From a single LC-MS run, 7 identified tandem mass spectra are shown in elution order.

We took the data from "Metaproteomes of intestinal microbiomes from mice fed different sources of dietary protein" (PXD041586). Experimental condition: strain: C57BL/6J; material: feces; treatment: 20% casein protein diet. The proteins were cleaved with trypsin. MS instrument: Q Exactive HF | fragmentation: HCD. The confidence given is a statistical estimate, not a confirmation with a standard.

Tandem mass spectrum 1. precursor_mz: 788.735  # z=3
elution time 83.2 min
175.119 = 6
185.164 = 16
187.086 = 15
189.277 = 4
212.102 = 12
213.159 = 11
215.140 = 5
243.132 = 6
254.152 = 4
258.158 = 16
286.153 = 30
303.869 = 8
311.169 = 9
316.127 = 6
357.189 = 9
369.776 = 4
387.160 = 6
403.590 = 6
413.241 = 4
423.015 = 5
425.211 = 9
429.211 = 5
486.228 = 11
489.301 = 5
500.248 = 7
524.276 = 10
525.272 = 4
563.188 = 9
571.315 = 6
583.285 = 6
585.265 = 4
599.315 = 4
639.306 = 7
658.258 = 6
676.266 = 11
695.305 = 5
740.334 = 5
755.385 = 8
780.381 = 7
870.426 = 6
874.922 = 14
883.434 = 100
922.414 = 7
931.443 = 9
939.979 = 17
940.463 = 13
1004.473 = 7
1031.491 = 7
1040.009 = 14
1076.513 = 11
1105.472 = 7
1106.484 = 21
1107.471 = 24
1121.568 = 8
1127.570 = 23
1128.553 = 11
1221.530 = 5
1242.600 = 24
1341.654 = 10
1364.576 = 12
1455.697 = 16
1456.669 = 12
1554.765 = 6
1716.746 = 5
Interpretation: VWAELPNVNVDGSLDHETQLK
Certainty: 99%
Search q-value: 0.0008
Precursor neutral mass: 2363.183 Da
Residues the ladder does not order: V1-W2, P6-N7, V10-D11, G12-L14, D15-E17, T18-K21
Fragment annotation:
175.119 = 6 ?
185.164 = 16 ?
187.086 = 15 ?
189.277 = 4 ?
212.102 = 12 int. PN
213.159 = 11 ?
215.140 = 5 int. EL-CO
243.132 = 6 int. EL
254.152 = 4 ?
258.158 = 16 a(2)
286.153 = 30 b(2)
303.869 = 8 ?
311.169 = 9 int. PNV
316.127 = 6 ?
357.189 = 9 b(3)
369.776 = 4 ?
387.160 = 6 ?
403.590 = 6 ?
413.241 = 4 ?
423.015 = 5 ?
425.211 = 9 int. PNVN
429.211 = 5 ?
486.228 = 11 b(4)
489.301 = 5 y(4)
500.248 = 7 int. WAEL
524.276 = 10 int. PNVNV
525.272 = 4 ?
563.188 = 9 ?
571.315 = 6 a(5)
583.285 = 6 ?
585.265 = 4 ?
599.315 = 4 b(5)
639.306 = 7 int. PNVNVD
658.258 = 6 ?
676.266 = 11 ?
695.305 = 5 ?
740.334 = 5 ?
755.385 = 8 ?
780.381 = 7 ?
870.426 = 6 y(7)
874.922 = 14 y(16)-NH3++
883.434 = 100 y(16)++
922.414 = 7 ?
931.443 = 9 ?
939.979 = 17 y(17)++
940.463 = 13 ?
1004.473 = 7 ?
1031.491 = 7 ?
1040.009 = 14 y(19)++
1076.513 = 11 ?
1105.472 = 7 ?
1106.484 = 21 ?
1107.471 = 24 ?
1121.568 = 8 ?
1127.570 = 23 y(10)
1128.553 = 11 ?
1221.530 = 5 ?
1242.600 = 24 ?
1341.654 = 10 y(12)
1364.576 = 12 ?
1455.697 = 16 y(13)
1456.669 = 12 ?
1554.765 = 6 y(14)
1716.746 = 5 ?

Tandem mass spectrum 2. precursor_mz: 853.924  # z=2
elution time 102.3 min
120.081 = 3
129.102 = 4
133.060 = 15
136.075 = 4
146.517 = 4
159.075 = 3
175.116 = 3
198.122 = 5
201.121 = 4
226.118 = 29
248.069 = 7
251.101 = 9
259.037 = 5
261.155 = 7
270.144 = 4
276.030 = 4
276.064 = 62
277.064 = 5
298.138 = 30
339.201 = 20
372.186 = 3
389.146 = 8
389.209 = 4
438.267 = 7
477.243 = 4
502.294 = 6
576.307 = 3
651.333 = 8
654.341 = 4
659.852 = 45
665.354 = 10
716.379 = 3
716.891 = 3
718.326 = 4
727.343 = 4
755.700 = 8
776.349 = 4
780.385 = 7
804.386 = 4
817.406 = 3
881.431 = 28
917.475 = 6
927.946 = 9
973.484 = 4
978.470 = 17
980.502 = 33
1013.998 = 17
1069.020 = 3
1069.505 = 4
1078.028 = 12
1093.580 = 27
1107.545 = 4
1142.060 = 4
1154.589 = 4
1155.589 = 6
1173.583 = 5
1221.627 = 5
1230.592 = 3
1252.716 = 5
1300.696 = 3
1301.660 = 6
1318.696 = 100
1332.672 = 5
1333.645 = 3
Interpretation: DC[+57.0215]IPQIVTDYLQNK
Certainty: 99%
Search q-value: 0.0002
Precursor neutral mass: 1705.833 Da
Residues the ladder does not order: D1-C2, N13-K14
Fragment annotation:
120.081 = 3 ?
129.102 = 4 y(1)-H2O
133.060 = 15 ?
136.075 = 4 immonium Y
146.517 = 4 ?
159.075 = 3 ?
175.116 = 3 ?
198.122 = 5 int. PQ-CO
201.121 = 4 int. VT
226.118 = 29 int. PQ
248.069 = 7 a(2)
251.101 = 9 ?
259.037 = 5 ?
261.155 = 7 y(2)
270.144 = 4 ?
276.030 = 4 ?
276.064 = 62 b(2)
277.064 = 5 ?
298.138 = 30 ?
339.201 = 20 int. IPQ
372.186 = 3 y(3)-NH3
389.146 = 8 b(3)
389.209 = 4 y(3)
438.267 = 7 int. PQIV
477.243 = 4 ?
502.294 = 6 y(4)
576.307 = 3 ?
651.333 = 8 y(11)-NH3++
654.341 = 4 int. PQIVTD
659.852 = 45 y(11)++
665.354 = 10 y(5)
716.379 = 3 y(12)++
716.891 = 3 ?
718.326 = 4 ?
727.343 = 4 b(6)
755.700 = 8 ?
776.349 = 4 ?
780.385 = 7 y(6)
804.386 = 4 ?
817.406 = 3 ?
881.431 = 28 y(7)
917.475 = 6 ?
927.946 = 9 ?
973.484 = 4 ?
978.470 = 17 ?
980.502 = 33 y(8)
1013.998 = 17 ?
1069.020 = 3 ?
1069.505 = 4 ?
1078.028 = 12 ?
1093.580 = 27 y(9)
1107.545 = 4 ?
1142.060 = 4 ?
1154.589 = 4 ?
1155.589 = 6 ?
1173.583 = 5 ?
1221.627 = 5 y(10)
1230.592 = 3 ?
1252.716 = 5 ?
1300.696 = 3 y(11)-H2O
1301.660 = 6 y(11)-NH3
1318.696 = 100 y(11)
1332.672 = 5 ?
1333.645 = 3 ?

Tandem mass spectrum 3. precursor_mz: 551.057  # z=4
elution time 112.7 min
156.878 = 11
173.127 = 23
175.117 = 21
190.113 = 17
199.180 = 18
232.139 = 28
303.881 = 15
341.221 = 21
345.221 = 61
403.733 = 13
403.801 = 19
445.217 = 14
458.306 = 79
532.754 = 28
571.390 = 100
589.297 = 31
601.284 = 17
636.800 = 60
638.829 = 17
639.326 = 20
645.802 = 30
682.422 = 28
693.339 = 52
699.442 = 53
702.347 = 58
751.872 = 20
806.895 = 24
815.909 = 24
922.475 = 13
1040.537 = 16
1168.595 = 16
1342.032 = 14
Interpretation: EPHVATSPRDEALVQLLLGR
Certainty: 90%
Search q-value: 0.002
Precursor neutral mass: 2200.199 Da
Residues the ladder does not order: E1-A12
Fragment annotation:
156.878 = 11 ?
173.127 = 23 ?
175.117 = 21 y(1)
190.113 = 17 ?
199.180 = 18 ?
232.139 = 28 y(2)
303.881 = 15 ?
341.221 = 21 ?
345.221 = 61 y(3)
403.733 = 13 ?
403.801 = 19 ?
445.217 = 14 b(4)-H2O
458.306 = 79 y(4)
532.754 = 28 ?
571.390 = 100 y(5)
589.297 = 31 ?
601.284 = 17 b(11)-H2O++
636.800 = 60 b(12)-H2O++
638.829 = 17 ?
639.326 = 20 ?
645.802 = 30 b(12)++
682.422 = 28 y(6)-NH3
693.339 = 52 b(13)-H2O++
699.442 = 53 y(6)
702.347 = 58 b(13)++
751.872 = 20 b(14)++
806.895 = 24 b(15)-H2O++
815.909 = 24 b(15)++
922.475 = 13 ?
1040.537 = 16 ?
1168.595 = 16 ?
1342.032 = 14 ?

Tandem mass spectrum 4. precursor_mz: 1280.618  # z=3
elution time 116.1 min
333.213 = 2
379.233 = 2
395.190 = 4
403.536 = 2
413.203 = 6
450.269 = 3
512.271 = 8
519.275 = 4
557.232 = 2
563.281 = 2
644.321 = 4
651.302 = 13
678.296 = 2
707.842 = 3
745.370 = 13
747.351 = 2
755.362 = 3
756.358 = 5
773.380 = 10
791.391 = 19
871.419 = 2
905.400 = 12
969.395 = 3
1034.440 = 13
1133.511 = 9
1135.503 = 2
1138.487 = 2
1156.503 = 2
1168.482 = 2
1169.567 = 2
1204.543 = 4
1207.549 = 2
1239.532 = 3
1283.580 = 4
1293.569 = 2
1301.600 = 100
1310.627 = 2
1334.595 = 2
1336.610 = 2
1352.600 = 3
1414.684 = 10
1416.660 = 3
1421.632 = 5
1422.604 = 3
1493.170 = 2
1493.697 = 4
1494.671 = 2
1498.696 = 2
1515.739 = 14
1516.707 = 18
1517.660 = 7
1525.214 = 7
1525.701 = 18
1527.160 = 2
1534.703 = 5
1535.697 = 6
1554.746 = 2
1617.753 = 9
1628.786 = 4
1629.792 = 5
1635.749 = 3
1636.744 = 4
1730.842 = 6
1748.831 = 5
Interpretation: DITTVNFPPALASGGGYTM[+15.9949]SSQLTLPAVEC[+57.0215]PEGESVK
Certainty: 90%
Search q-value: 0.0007
Precursor neutral mass: 3838.832 Da
Residues the ladder does not order: D1-N6, P8-L23, P31-E32, G33-E34, S35-K37
Fragment annotation:
333.213 = 2 y(3)
379.233 = 2 int. PPAL
395.190 = 4 ?
403.536 = 2 ?
413.203 = 6 b(4)-H2O
450.269 = 3 int. PPALA
512.271 = 8 b(5)-H2O
519.275 = 4 y(5)
557.232 = 2 ?
563.281 = 2 ?
644.321 = 4 b(6)
651.302 = 13 y(12)++
678.296 = 2 ?
707.842 = 3 y(13)++
745.370 = 13 y(7)
747.351 = 2 ?
755.362 = 3 ?
756.358 = 5 ?
773.380 = 10 b(7)-H2O
791.391 = 19 b(7)
871.419 = 2 b(8)-NH3
905.400 = 12 y(8)
969.395 = 3 ?
1034.440 = 13 y(9)
1133.511 = 9 y(10)
1135.503 = 2 ?
1138.487 = 2 ?
1156.503 = 2 ?
1168.482 = 2 ?
1169.567 = 2 ?
1204.543 = 4 y(11)
1207.549 = 2 ?
1239.532 = 3 ?
1283.580 = 4 y(12)-H2O
1293.569 = 2 ?
1301.600 = 100 y(12)
1310.627 = 2 ?
1334.595 = 2 ?
1336.610 = 2 ?
1352.600 = 3 ?
1414.684 = 10 y(13)
1416.660 = 3 ?
1421.632 = 5 ?
1422.604 = 3 ?
1493.170 = 2 ?
1493.697 = 4 ?
1494.671 = 2 ?
1498.696 = 2 y(14)-NH3
1515.739 = 14 y(14)
1516.707 = 18 y(30)-NH3++
1517.660 = 7 ?
1525.214 = 7 y(30)++
1525.701 = 18 ?
1527.160 = 2 ?
1534.703 = 5 ?
1535.697 = 6 ?
1554.746 = 2 ?
1617.753 = 9 ?
1628.786 = 4 ?
1629.792 = 5 ?
1635.749 = 3 ?
1636.744 = 4 ?
1730.842 = 6 ?
1748.831 = 5 ?

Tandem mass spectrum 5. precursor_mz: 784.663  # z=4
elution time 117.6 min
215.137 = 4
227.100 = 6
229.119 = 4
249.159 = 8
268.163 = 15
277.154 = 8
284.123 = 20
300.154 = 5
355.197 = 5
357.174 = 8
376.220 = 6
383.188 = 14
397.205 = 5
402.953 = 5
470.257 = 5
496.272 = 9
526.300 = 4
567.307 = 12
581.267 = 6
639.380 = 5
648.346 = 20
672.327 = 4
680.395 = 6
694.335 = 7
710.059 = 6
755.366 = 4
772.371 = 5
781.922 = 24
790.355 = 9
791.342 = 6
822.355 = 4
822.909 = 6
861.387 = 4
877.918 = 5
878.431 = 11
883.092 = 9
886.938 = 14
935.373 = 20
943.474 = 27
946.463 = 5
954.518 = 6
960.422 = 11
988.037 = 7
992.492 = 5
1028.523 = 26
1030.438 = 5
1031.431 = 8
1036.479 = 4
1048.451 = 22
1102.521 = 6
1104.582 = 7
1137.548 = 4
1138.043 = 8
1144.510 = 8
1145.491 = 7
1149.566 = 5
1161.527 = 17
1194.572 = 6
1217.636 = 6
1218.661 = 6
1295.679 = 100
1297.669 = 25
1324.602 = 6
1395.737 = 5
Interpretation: LNENGYEDIIIAIDPAVPEDTTIIEHIK
Certainty: 90%
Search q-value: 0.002
Precursor neutral mass: 3134.623 Da
Residues the ladder does not order: L1-E3, N4-D8, I11-D14, P15-V17, P18-I23, E25-K28
Fragment annotation:
215.137 = 4 ?
227.100 = 6 ?
229.119 = 4 ?
249.159 = 8 ?
268.163 = 15 int. PAV
277.154 = 8 ?
284.123 = 20 int. DPA
300.154 = 5 int. AID
355.197 = 5 ?
357.174 = 8 b(3)
376.220 = 6 ?
383.188 = 14 int. DPAV
397.205 = 5 int. AIDP
402.953 = 5 ?
470.257 = 5 ?
496.272 = 9 ?
526.300 = 4 y(4)
567.307 = 12 ?
581.267 = 6 ?
639.380 = 5 y(5)
648.346 = 20 y(11)++
672.327 = 4 ?
680.395 = 6 ?
694.335 = 7 ?
710.059 = 6 ?
755.366 = 4 ?
772.371 = 5 ?
781.922 = 24 y(14)++
790.355 = 9 ?
791.342 = 6 ?
822.355 = 4 ?
822.909 = 6 ?
861.387 = 4 ?
877.918 = 5 ?
878.431 = 11 ?
883.092 = 9 ?
886.938 = 14 ?
935.373 = 20 b(8)
943.474 = 27 ?
946.463 = 5 ?
954.518 = 6 ?
960.422 = 11 ?
988.037 = 7 y(18)++
992.492 = 5 ?
1028.523 = 26 ?
1030.438 = 5 b(9)-H2O
1031.431 = 8 b(9)-NH3
1036.479 = 4 ?
1048.451 = 22 b(9)
1102.521 = 6 ?
1104.582 = 7 ?
1137.548 = 4 ?
1138.043 = 8 ?
1144.510 = 8 b(10)-NH3
1145.491 = 7 ?
1149.566 = 5 ?
1161.527 = 17 b(10)
1194.572 = 6 ?
1217.636 = 6 ?
1218.661 = 6 ?
1295.679 = 100 y(11)
1297.669 = 25 ?
1324.602 = 6 ?
1395.737 = 5 ?

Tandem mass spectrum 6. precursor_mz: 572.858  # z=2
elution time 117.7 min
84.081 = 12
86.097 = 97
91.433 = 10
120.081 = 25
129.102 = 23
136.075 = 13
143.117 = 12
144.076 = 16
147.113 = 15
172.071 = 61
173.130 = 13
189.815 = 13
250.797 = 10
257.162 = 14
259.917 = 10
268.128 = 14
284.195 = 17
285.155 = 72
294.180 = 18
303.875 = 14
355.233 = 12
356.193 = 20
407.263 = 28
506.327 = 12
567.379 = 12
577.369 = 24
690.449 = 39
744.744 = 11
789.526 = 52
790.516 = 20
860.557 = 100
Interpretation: NGLAVLAVLFK
Certainty: 99%
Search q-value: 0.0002
Precursor neutral mass: 1143.701 Da
Residues the ladder does not order: N1-G2
Fragment annotation:
84.081 = 12 immonium K-NH3
86.097 = 97 immonium L/I
91.433 = 10 ?
120.081 = 25 immonium F
129.102 = 23 y(1)-H2O
136.075 = 13 ?
143.117 = 12 ?
144.076 = 16 a(2)
147.113 = 15 y(1)
172.071 = 61 b(2)
173.130 = 13 ?
189.815 = 13 ?
250.797 = 10 ?
257.162 = 14 a(3)
259.917 = 10 ?
268.128 = 14 b(3)-NH3
284.195 = 17 int. LAV
285.155 = 72 b(3)
294.180 = 18 y(2)
303.875 = 14 ?
355.233 = 12 int. AVLA
356.193 = 20 b(4)
407.263 = 28 y(3)
506.327 = 12 y(4)
567.379 = 12 ?
577.369 = 24 y(5)
690.449 = 39 y(6)
744.744 = 11 ?
789.526 = 52 y(7)
790.516 = 20 ?
860.557 = 100 y(8)

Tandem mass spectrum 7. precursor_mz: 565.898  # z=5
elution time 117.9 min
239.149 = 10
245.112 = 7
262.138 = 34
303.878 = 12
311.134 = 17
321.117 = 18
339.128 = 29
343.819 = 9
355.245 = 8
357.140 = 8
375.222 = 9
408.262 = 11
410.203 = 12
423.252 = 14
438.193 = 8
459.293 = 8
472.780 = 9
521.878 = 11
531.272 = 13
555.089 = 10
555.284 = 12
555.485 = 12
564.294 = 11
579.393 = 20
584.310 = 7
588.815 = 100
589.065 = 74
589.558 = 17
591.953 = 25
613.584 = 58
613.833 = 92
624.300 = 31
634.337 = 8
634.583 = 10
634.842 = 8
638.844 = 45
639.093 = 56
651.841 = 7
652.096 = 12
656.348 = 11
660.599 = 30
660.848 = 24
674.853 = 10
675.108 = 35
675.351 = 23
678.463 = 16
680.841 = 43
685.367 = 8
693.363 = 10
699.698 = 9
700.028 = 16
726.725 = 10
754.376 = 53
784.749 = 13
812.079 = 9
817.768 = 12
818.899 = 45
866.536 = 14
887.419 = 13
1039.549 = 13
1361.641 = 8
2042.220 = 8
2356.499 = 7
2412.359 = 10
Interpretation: EGSTVVRPLLHEFLADRETWNIDK
Certainty: 90%
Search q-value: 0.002
Precursor neutral mass: 2824.454 Da
Residues the ladder does not order: E1-T4, V6-R7, P8-L10, A15-D16, R17-T19, W20-N21, D23-K24
Fragment annotation:
239.149 = 10 ?
245.112 = 7 y(2)-NH3
262.138 = 34 y(2)
303.878 = 12 ?
311.134 = 17 ?
321.117 = 18 ?
339.128 = 29 ?
343.819 = 9 ?
355.245 = 8 int. VVR
357.140 = 8 b(4)-H2O
375.222 = 9 y(3)
408.262 = 11 ?
410.203 = 12 ?
423.252 = 14 ?
438.193 = 8 ?
459.293 = 8 ?
472.780 = 9 ?
521.878 = 11 ?
531.272 = 13 y(8)++
555.089 = 10 ?
555.284 = 12 ?
555.485 = 12 ?
564.294 = 11 ?
579.393 = 20 ?
584.310 = 7 ?
588.815 = 100 ?
589.065 = 74 ?
589.558 = 17 ?
591.953 = 25 y(14)+++
613.584 = 58 ?
613.833 = 92 ?
624.300 = 31 y(10)++
634.337 = 8 ?
634.583 = 10 ?
634.842 = 8 ?
638.844 = 45 ?
639.093 = 56 ?
651.841 = 7 ?
652.096 = 12 ?
656.348 = 11 ?
660.599 = 30 ?
660.848 = 24 ?
674.853 = 10 ?
675.108 = 35 ?
675.351 = 23 y(5)
678.463 = 16 ?
680.841 = 43 y(11)++
685.367 = 8 ?
693.363 = 10 ?
699.698 = 9 y(17)+++
700.028 = 16 y(17)+++ isotope
726.725 = 10 ?
754.376 = 53 y(12)++
784.749 = 13 y(19)+++
812.079 = 9 ?
817.768 = 12 y(20)+++
818.899 = 45 y(13)++
866.536 = 14 ?
887.419 = 13 y(14)++
1039.549 = 13 ?
1361.641 = 8 ?
2042.220 = 8 ?
2356.499 = 7 ?
2412.359 = 10 ?